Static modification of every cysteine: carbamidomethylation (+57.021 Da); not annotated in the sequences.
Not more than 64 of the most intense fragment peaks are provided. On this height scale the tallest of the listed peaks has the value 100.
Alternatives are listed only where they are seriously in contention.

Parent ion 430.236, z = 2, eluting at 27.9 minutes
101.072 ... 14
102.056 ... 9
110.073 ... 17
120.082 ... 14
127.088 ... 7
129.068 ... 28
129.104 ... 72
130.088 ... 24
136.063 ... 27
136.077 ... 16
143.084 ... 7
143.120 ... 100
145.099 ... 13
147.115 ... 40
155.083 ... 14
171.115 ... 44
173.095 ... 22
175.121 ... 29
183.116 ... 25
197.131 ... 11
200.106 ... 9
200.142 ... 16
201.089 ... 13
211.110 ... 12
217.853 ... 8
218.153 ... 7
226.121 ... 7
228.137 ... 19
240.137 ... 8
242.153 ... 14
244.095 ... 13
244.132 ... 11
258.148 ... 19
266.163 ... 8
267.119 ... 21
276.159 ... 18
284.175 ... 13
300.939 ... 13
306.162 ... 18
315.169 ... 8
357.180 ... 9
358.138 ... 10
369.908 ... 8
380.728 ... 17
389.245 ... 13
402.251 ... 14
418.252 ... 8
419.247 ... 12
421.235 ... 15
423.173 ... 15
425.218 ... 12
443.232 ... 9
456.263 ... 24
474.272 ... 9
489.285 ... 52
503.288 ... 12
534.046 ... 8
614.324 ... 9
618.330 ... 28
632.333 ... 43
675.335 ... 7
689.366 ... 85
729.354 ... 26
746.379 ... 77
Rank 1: LNENIEK
How sure: 0.99
Chemical formula: C36H62N10O14; Backbone bonds with an ion: 6 of 6; Observed mass: 858.457 Da
Assignments:
102.056 immonium E
129.104 y1-18
130.088 y1-17
147.115 y1
200.142 a2
211.110 b2-17
228.137 b2
258.148 y2-18
276.159 y2
357.180 b3
358.138 int NEN
389.245 y3
421.235 parent-18(2+)
503.288 y4
614.324 y5-18
632.333 y5
729.354 y6-17
746.379 y6
Probably co-isolated: GIAESGVAR [z=2] - b2 171.115, y1 175.121, b3 242.153, y4 402.251, y5 489.285, y6 618.330, y7 689.366

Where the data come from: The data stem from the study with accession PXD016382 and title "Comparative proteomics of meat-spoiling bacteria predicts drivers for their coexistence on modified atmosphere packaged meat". Protein cleavage by trypsin. Tandem mass spectra were obtained on Q Exactive HF-X by means of HCD fragmentation.